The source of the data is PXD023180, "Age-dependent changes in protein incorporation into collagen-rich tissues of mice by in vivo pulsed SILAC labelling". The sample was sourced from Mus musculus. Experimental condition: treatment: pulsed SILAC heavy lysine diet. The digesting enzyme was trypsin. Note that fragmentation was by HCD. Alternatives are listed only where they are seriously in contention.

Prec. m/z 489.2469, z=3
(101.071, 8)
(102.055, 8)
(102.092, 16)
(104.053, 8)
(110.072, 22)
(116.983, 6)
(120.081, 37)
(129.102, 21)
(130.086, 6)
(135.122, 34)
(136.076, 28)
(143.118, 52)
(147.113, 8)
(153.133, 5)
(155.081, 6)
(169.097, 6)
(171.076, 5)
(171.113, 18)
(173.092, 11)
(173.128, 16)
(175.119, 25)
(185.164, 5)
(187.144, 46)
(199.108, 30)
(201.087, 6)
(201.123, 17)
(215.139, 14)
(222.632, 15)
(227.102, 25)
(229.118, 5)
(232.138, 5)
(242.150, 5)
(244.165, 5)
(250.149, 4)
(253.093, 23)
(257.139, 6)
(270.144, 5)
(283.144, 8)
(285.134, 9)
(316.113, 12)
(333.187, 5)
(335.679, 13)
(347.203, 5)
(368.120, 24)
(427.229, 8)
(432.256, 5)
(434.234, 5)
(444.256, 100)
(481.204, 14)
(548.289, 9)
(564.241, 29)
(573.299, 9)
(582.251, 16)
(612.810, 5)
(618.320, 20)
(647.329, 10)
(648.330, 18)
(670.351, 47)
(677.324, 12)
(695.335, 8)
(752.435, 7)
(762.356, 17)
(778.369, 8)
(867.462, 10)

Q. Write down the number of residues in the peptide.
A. 13 amino acid residues.

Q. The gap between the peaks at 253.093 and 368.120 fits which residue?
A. Taking the difference yields 115.027, in agreement with aspartate (D), residue mass 115.027.

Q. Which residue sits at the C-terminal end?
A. Arginine, symbol R.

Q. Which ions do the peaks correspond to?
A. 175.119 = y1 +R, 347.203 = y3 +AT, 444.256 = y4 +P, 222.632 = y4++, 573.299 = y5 +E, 670.351 = y6 +P, 335.679 = y6++, 253.093 = b2 +DH, 368.120 = b3 +D, 481.204 = b4 +I, 582.251 = b5 +T, 695.335 = b6 +L, 427.229 = y4-NH3, 867.462 = y8-NH3, 434.234 = y8-NH3++, 564.241 = b5-H2O, 677.324 = b6-H2O, 778.369 = b7-H2O, 270.144 = int. PAT, 102.055 = E immonium, 110.072 = H immonium

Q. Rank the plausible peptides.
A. DHDITLTPEPATR
Estimated probability: 99%